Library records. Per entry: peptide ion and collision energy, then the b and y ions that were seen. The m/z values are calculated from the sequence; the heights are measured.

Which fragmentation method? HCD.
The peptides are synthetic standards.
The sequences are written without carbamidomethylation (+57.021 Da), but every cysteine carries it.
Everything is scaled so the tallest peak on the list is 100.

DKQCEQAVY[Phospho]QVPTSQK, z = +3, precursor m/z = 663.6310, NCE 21
147.113	2	y1
244.129	2	b2
280.656	9	y5++
362.203	2	y3
430.682	11	b7++
463.251	2	y4
480.216	12	b8++
515.734	6	y8++
560.304	100	y5
565.268	26	y9++
600.787	11	y10++
601.731	24	b9++
659.372	15	y6
661.261	3	b5
664.816	4	y11++
665.760	51	b10++
715.294	41	b11++
729.337	2	y12++
787.431	14	y7
789.320	8	b6
860.357	21	b7
873.382	3	y14++
959.425	22	b8
1030.460	25	y8
1129.529	2	y9
1202.455	6	b9
1330.513	5	b10
1429.582	4	b11

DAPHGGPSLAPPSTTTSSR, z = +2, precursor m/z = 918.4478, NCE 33
175.119	5	y1
187.071	2	b2
262.151	1	y2
284.124	5	b3
421.183	18	b4
467.235	3	y9++
478.204	14	b5
535.226	17	b6
549.272	2	b12++
551.278	4	y5
652.326	3	y6
719.311	3	b8
739.358	2	y7
776.889	18	y16++
825.416	37	y17++
832.395	10	b9
836.411	8	y8
860.934	7	y18++
903.432	25	b10
933.464	100	y9
1004.501	34	y10
1117.585	7	y11
1204.617	3	y12
1301.670	22	y13
1358.691	16	y14
1415.713	26	y15
1552.771	3	y16

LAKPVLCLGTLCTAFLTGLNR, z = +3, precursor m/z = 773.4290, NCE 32
175.119	13	y1
185.128	9	b2
289.162	10	y2
313.223	5	b3
391.733	6	b7++
402.246	8	y3
410.737	2	y7++
448.275	4	b8++
459.267	56	y4
476.786	3	b9++
509.345	10	b5
527.310	4	b10++
560.315	100	y5
576.795	3	y10++
583.852	2	b11++
622.429	13	b6
673.399	74	y6
782.459	16	b7
820.468	100	y7
891.505	56	y8
895.543	9	b8
952.565	9	b9
992.552	54	y9
1053.613	17	b10
1152.583	51	y10
1166.697	8	b11
1265.667	10	y11
1366.715	2	y12
1423.736	6	y13
1498.812	3	b14

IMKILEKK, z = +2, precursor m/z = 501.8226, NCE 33
147.113	87	y1
245.132	12	b2
275.208	40	y2
373.227	14	b3
379.760	26	y6++
404.250	18	y3
445.281	39	y7++
486.311	22	b4
517.334	48	y4
599.395	5	b5
630.419	70	y5
728.438	11	b6
758.513	100	y6
889.554	50	y7

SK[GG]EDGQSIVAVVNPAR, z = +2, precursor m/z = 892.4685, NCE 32
175.119	13	y1
330.177	25	b2
343.209	44	y3
457.252	48	y4
459.220	28	b3
556.320	46	y5
574.247	15	b4
631.268	5	b5
655.389	41	y6
726.426	80	y7
759.327	11	b6
825.494	87	y8
846.359	8	b7
938.578	44	y9
959.443	9	b8
1025.610	100	y10
1058.511	8	b9
1129.548	6	b10
1153.669	19	y11
1210.690	60	y12
1228.617	5	b11
1325.717	56	y13
1327.685	2	b12
1441.728	2	b13
1454.760	73	y14

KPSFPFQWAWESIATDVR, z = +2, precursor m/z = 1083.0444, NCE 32
175.119	13	y1
226.155	25	b2
274.187	100	y2
313.187	4	b3
389.214	4	y3
460.255	27	b4
490.262	4	y4
557.308	1	b5
561.299	9	y5
674.383	4	y6
704.377	5	b6
761.415	16	y7
832.435	8	b7
853.420	7	y14++
890.458	14	y8
926.954	8	y15++
1018.515	5	b8
1018.997	9	y17++
1076.537	25	y9
1089.552	5	b9
1147.574	33	y10
1275.631	2	b10
1333.654	27	y11
1404.674	3	b11
1461.712	9	y12
1491.706	2	b12
1604.790	2	b13
1608.781	6	y13
1675.827	1	b14
1705.833	43	y14
1852.902	4	y15
1891.901	8	b16
1939.934	7	y16

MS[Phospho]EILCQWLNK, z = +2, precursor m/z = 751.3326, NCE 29
147.113	17	y1
261.156	40	y2
299.046	7	b2
374.240	22	y3
541.173	14	b4
560.319	30	y4
688.378	23	y5
848.408	81	y6
961.492	100	y7
1074.576	28	y8

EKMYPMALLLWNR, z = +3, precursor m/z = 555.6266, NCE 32
175.119	16	y1
258.145	3	b2
289.162	12	y2
294.666	5	y4++
325.154	2	b5++
351.208	2	y5++
426.193	6	b7++
475.241	89	y3
482.735	4	b8++
539.277	3	b9++
552.249	6	b4
588.325	100	y4
649.301	3	b5
688.859	7	b11++
701.409	60	y5
780.342	8	b6
814.493	15	y6
851.379	23	b7
885.531	16	y7
964.463	20	b8
1016.571	2	y8
1077.547	7	b9

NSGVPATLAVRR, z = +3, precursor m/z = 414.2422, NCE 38
175.119	49	y1
202.082	20	b2
259.104	7	b3
307.708	3	y5++
358.232	10	y6++
393.751	17	y7++
430.288	5	y3
442.277	100	y8++
491.811	4	y9++
501.326	9	y4
614.410	6	y5
715.457	6	y6
786.494	6	y7
883.547	5	y8

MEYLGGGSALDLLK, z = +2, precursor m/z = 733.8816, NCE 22
147.113	5	y1
260.197	5	y2
261.090	41	b2
373.281	3	y3
424.154	66	b3
488.308	5	y4
522.308	2	y11++
537.238	27	b4
594.259	11	b5
601.392	3	y5
603.840	32	y12++
651.281	4	b6
668.361	4	y13++
672.429	4	y6
708.302	2	b7
759.461	5	y7
795.334	2	b8
816.483	10	y8
866.371	1	b9
873.504	25	y9
930.525	100	y10
979.455	2	b10
1043.609	29	y11
1094.482	2	b11
1206.673	19	y12
1320.650	3	b13
1335.715	2	y13

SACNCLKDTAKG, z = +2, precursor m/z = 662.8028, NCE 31
159.076	36	b2
204.134	98	y2
275.171	19	y3
319.107	30	b3
376.219	36	y4
433.150	11	b4
491.246	35	y5
503.753	8	y9++
583.768	100	y10++
593.181	26	b5
619.341	35	y6
706.265	18	b6
732.425	28	y7
892.456	31	y8
949.387	37	b8
1006.499	63	y9
1050.434	32	b9
1121.471	56	b10
1166.529	35	y10

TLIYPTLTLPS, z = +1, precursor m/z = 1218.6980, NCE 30
203.103	77	y2
215.139	53	b2
316.187	23	y3
328.223	100	b3
491.286	83	b4
689.387	93	b6
728.419	63	y7
802.471	63	b7
903.519	43	b8
1016.603	27	b9